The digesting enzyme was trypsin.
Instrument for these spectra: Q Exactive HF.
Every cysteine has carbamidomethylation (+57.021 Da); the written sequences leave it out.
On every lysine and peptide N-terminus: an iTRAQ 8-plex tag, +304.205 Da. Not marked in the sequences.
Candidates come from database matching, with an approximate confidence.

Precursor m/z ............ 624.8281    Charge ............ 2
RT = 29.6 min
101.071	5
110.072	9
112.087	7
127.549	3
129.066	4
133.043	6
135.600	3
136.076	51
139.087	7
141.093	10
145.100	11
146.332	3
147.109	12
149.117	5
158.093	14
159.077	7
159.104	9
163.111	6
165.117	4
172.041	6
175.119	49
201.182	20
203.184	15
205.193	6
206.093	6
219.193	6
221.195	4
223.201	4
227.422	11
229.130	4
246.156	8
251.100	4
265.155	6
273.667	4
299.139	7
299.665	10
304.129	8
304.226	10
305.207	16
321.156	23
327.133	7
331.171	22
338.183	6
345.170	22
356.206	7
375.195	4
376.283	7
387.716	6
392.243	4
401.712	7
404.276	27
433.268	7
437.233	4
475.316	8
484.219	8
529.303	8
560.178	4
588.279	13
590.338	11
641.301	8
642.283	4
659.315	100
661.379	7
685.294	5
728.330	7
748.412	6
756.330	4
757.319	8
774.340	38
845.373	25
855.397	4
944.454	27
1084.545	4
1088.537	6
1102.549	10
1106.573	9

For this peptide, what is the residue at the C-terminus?
Arginine (R).

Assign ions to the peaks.
y1 +R (175.12), y2 +Y (338.18), y4 +SY (588.28), y5 +A (659.32), y6 +N[Deamidated] (774.34), y7 +A (845.37), b1 +V (404.28), b2 +A (475.32), b3 +N[Deamidated] (590.34), b4 +A (661.38), b5 +S (748.41), y1-NH3 (158.09), y2-NH3 (321.16), y3-NH3 (484.22), y5-H2O (641.30), y5-NH3 (642.28), y6-H2O (756.33), y6-NH3 (757.32), a1 (376.28), internal AS (159.08), internal SY (251.10), internal YY-CO (299.14), internal YY (327.13), immonium R-NH3 (112.09), immonium Y (136.08)

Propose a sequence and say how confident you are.
VAN[Deamidated]ASYYR - 0.99

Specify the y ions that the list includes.
y1, y2, y4, y5, y6 and y7.

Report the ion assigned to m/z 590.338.
For m/z 590.338, the assignment is b3: the first 3 residues (VAN), charge 1+.

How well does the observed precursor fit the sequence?
The calculated value is m/z 624.8299, and the resulting error is -2.9 ppm.

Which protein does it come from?
U2 snRNP-associated SURP motif-containing protein (A0A8C2NGM6), residues 609 to 616; the same sequence is also encoded elsewhere (other genes: 7).